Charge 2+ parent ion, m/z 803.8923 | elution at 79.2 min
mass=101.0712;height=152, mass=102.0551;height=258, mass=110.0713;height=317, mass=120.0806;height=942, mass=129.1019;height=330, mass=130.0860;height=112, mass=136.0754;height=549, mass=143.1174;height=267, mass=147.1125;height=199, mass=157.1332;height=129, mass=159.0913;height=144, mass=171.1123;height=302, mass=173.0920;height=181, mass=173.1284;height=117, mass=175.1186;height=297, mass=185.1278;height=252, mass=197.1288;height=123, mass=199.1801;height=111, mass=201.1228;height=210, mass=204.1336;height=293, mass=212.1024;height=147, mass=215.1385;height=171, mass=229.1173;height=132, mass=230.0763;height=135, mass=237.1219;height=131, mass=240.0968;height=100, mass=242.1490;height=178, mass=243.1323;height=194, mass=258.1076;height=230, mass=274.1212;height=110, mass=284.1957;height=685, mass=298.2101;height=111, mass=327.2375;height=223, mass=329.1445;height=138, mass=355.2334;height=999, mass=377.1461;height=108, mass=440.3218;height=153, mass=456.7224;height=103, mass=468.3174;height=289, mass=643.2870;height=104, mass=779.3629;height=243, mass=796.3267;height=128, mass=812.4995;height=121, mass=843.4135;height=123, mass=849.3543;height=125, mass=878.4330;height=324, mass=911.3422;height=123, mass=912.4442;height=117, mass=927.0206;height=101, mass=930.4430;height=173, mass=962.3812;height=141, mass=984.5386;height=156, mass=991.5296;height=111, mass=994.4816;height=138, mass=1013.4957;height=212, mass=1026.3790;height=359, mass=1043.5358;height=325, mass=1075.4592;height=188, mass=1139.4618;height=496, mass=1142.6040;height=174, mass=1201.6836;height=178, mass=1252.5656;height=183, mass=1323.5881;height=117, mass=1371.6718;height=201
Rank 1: GIIAILDDAC(cam)M(ox)N(deam)VGK (confidence 90%)
Calculated mass: 1605.7742 Da
Backbone bonds with an ion: 8 of 14
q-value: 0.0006
Protein match: Unconventional myosin-Id (MYO1D, O94832)
Residues: 451-465
Neutral mass: 1605.770 Da
Residues the ladder does not order: G1-I2, A9-V13
Identified fragments: y1 = 147.1125; y2 = 204.1336; y7 = 796.3267; y9 = 1026.3790; y10 = 1139.4618; y12 = 1323.5881; b2 = 171.1123; b3 = 284.1957; b4 = 355.2334; b5 = 468.3174; y1-H2O = 129.1019; y1-NH3 = 130.0860; y9-CH4SO = 962.3812; a2 = 143.1174; a4 = 327.2375; a5 = 440.3218; int(IIA) = 298.2101

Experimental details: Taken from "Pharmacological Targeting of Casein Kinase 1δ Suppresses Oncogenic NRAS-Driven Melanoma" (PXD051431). Sample source (organism): Homo sapiens. The study asks how oncogenic NRAS Q61 mutants are stabilised in melanoma and identifies CK1δ and the deubiquitinase USP46 as regulators. Tandem affinity purification coupled to mass spectrometry was used to find interactors of FLAG-S-tagged NRAS Q61R and USP46, compared with an empty vector control, in melanoma cells. Conditions of this sample: material: cells; treatment: bait: FLAG-S-USP46; extract: tandem affinity purification (anti-FLAG then S-protein). The digesting enzyme was trypsin. Run on Q Exactive, fragmented with HCD.